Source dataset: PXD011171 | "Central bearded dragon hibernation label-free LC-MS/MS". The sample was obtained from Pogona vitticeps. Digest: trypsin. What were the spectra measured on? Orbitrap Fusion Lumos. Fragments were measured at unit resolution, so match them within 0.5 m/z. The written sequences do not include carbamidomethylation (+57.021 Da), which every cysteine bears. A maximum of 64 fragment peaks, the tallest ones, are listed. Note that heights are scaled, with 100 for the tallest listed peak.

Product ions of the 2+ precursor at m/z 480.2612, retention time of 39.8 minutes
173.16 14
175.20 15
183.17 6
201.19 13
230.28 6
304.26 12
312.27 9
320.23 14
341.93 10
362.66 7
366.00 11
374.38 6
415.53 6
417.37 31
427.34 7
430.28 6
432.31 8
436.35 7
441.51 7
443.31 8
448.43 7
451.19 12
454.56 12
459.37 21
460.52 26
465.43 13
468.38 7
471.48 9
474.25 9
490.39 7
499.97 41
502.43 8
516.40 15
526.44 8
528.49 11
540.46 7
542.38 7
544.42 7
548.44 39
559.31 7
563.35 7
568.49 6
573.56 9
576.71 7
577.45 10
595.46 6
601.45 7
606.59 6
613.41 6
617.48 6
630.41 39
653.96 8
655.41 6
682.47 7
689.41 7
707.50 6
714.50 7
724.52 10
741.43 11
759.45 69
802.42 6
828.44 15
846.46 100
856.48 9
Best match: LSENVIER (99%)
Chemical formula: C40H70N12O15; Calculated mass: 958.5084 Da; Matched intensity: 44%; Source protein: MICOS complex subunit MIC19 isoform X1 (CHCHD3, A0A6J0UCK6); Organism: Pogona vitticeps
Assigned peaks: 175.20 = y1 | 304.26 = y2 | 417.37 = y3 | 516.40 = y4 | 630.41 = y5 | 759.45 = y6 | 846.46 = y7 | 201.19 = b2 | 613.41 = y5-NH3 | 741.43 = y6-H2O | 828.44 = y7-H2O | 183.17 = b2-H2O | 312.27 = b3-H2O | 427.34 = b4-NH3 | 173.16 = a2 | 471.48 = precursor-H2O(2+)